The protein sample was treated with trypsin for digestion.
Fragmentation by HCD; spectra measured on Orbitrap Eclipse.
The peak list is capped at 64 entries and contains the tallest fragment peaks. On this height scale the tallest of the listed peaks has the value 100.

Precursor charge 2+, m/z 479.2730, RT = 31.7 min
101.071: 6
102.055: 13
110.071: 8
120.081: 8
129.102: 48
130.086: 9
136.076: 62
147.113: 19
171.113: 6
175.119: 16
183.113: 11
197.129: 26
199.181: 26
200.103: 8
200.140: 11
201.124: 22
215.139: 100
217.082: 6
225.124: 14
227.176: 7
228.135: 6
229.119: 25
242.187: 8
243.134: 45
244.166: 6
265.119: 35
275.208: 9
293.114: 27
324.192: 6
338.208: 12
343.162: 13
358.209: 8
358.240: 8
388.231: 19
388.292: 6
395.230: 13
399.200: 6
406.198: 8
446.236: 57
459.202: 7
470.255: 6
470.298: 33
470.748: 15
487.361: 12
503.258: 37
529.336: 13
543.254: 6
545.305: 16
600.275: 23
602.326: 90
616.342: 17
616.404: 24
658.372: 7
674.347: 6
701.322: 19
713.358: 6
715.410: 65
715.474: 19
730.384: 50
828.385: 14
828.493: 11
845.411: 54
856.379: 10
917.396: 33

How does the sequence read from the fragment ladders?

For the precursor at m/z 479.2730 in charge state 2+, the neutral mass is 956.531 Da.

y series (read from the C-terminus; start 19.018, water plus a proton):
y1 147.113: +128.095 = K
y? 446.236: +299.123 = an unresolved gap
y? 545.305: +99.069 = V
y? 602.326: +57.021 = G
y? 715.410: +113.084 = L/I
y? 828.493: +113.083 = L/I
Interval from the last y ion to the full peptide (MH+): 129.05 = E

Sequence with mass gaps: ELLGV<gap 299.123>K. Each L may be isoleucine.

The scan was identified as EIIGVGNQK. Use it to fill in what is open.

299.123 Da is GNQ, whose residues add up to 299.123.
Peptide mass: 956.529 Da (calculated).

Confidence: very strong
Interpreted peaks:
101.07,imm. Q
102.06,a1
129.10,y1-H2O
130.09,y1-NH3
147.11,y1
215.14,a2
225.12,b2-H2O
243.13,b2
338.21,b3-H2O
358.21,y7 2+
395.23,b4-H2O
399.20,internal VGNQ
446.24,y4
545.31,y5
602.33,y6
715.41,y7
828.49,y8
Probable co-eluting peptide: IDNLDVNR [z=2] - y1 175.12, b2 229.12, b3 343.16, y3 388.23, y4 503.26, y5 616.34, y6 730.38, y7 845.41